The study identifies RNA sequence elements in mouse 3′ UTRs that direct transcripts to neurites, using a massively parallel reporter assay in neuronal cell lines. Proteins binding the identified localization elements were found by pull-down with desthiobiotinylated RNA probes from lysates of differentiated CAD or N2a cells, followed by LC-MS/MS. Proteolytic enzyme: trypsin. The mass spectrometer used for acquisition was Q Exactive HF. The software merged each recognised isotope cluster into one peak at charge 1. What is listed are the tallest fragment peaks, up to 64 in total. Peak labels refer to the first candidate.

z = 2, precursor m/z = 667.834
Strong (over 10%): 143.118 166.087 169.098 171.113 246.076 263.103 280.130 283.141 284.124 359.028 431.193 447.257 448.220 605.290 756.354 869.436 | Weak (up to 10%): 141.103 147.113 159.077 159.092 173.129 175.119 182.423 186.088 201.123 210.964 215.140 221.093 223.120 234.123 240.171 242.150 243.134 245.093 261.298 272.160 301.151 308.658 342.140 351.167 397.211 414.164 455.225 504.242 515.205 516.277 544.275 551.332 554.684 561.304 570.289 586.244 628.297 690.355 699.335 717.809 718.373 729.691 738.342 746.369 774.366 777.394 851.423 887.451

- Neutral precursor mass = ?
  Multiplying (m/z − 1.00728) by 2 gives a neutral mass of 1333.653 Da.

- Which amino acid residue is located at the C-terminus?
  F (phenylalanine).

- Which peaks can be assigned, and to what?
  166.09 y1 +F, 280.13 y2 +N, 351.17 y3 +A, 448.22 y4 +P, 561.30 y5 +L, 171.11 b2 +GL, 242.15 b3 +A, 544.28 b7, 774.37 b9 +ET, 887.45 b10 +L, 263.10 y2-NH3, 431.19 y4-NH3, 455.23 b6-H2O, 756.35 b9-H2O, 869.44 b10-H2O, 143.12 a2, 516.28 a7, 746.37 a9, 141.10 int. PA-CO, 159.08 int. AS, 169.10 int. PA, 186.09 int. AN, 215.14 int. TL, 272.16 int. LAS, 283.14 int. PAN

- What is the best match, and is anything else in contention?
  {"GLASGSAETLPANF": "firm, 99%"}

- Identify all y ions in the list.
  y1, y2, y3, y4 and y5.